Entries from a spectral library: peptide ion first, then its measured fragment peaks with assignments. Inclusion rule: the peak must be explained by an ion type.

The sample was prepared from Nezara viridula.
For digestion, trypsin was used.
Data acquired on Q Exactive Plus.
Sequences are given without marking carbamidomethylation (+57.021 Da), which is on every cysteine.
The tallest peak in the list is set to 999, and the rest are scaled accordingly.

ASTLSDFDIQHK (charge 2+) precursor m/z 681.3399
989.467[999] [y8] 120.081[718] [immonium F]
242.113[686] [b3-H2O] 1085.521[319] [y9-NH3]
902.435[305] [y7] 787.410[278] [y6]
187.144[269] [TL-CO internal] 284.172[253] [y2]
593.298[246] [y10-H2O^2+] 1102.548[229] [y9]
672.337[179] [parent-H2O^2+] 525.313[161] [y4]
640.339[158] [y5] 215.139[143] [TL internal]
260.121[135] [b3] 355.198[135] [b4-H2O]
412.230[118] [y3] 147.113[116] [y1]
266.160[113] [y2-H2O] 551.780[105] [y9^2+]
395.203[98] [y3-NH3] 491.211[98] [DFDI internal]
602.305[94] [y10^2+] 495.235[90] [y8^2+]
Match confidence: 99%

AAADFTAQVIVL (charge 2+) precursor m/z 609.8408
86.097[999] [immonium L/I] 231.170[416] [y2]
875.425[294] [b9] 776.355[186] [b8]
132.101[178] [y1] 120.081[164] [immonium F]
143.082[75] [b2] 577.259[68] [b6]
648.295[50] [b7] 213.157[47] [y2-H2O]
115.087[43] [a2]
Match confidence: 99%